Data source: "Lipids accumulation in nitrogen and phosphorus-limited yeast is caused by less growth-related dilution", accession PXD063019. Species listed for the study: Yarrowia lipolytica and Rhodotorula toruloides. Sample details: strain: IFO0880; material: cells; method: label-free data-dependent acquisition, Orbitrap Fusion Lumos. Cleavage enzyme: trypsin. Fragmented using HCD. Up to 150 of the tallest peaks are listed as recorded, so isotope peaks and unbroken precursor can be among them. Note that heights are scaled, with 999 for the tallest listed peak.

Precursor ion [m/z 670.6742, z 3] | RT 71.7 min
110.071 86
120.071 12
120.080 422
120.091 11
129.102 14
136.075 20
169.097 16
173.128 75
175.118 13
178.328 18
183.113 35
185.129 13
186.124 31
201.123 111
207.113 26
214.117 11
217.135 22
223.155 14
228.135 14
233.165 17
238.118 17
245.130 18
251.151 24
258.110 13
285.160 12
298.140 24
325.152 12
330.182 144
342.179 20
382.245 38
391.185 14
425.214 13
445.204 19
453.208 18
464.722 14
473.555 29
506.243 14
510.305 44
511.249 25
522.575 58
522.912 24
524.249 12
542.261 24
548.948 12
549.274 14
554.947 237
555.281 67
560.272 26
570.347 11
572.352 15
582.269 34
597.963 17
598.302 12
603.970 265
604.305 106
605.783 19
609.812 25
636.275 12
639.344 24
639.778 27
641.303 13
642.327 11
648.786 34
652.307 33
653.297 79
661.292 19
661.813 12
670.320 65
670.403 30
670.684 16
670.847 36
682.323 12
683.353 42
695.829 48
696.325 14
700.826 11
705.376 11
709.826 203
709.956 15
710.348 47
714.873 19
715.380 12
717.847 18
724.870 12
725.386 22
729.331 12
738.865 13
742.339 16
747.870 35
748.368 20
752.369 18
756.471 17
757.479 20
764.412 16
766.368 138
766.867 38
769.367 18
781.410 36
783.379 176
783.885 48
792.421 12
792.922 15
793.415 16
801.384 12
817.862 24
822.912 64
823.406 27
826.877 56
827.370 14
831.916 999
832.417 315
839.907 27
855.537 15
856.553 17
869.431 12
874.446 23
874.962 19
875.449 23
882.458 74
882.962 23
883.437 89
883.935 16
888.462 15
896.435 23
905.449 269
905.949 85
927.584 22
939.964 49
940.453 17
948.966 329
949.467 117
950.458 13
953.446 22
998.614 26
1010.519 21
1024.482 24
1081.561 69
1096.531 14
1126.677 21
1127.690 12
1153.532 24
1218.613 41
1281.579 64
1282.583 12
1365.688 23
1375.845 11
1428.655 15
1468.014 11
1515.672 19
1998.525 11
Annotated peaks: 382.245 y3 +HIL, 510.305 y5 +GA, 639.344 y6 +E, 781.410 y8 +AA, 882.458 y9 +T, 1010.519 y10 +Q, 1081.561 y11 +A, 1218.613 y12 +H, 609.812 y12++, 1365.688 y13 +F, 683.353 y13++, 747.870 y14++ +E, 783.379 y15++ +A, 831.916 y16++ +P, 554.947 y16+++, 905.449 y17++ +F, 603.970 y17+++, 948.966 y18++ +S, 201.123 b2 +IS, 939.964 b18++, 738.865 y14-H2O++, 822.912 y16-H2O++, 896.435 y17-H2O++, 940.453 y18-NH3++, 183.113 b2-H2O, 330.182 b3-H2O, 742.339 b14-NH3++, 173.128 a2, 169.097 int(PA), 217.135 int(FP-CO), 223.155 int(HI-CO), 245.130 int(FP), 251.151 int(HI), 258.110 int(AEG), 298.140 int(PAE), 445.204 int(FPAE), 582.269 int(PAEFH), 110.071 Imm-H, 120.080 Imm-F, 555.281 y16+++ iso1, 604.305 y17+++ iso1, 748.368 y14++ iso1, 783.885 y15++ iso1, 832.417 y16++ iso1, 905.949 y17++ iso1, 949.467 y18++ iso1
Ranked matches:
1) ISFPAEFHAQTAAEGAHIL (99%)
Chemical formula: C92H136N24O27
Share of listed intensity explained: 65%
Backbone bonds with an ion: 15 of 18
Neutral mass: 2009.001 Da
Specificity: one end was not made by the enzyme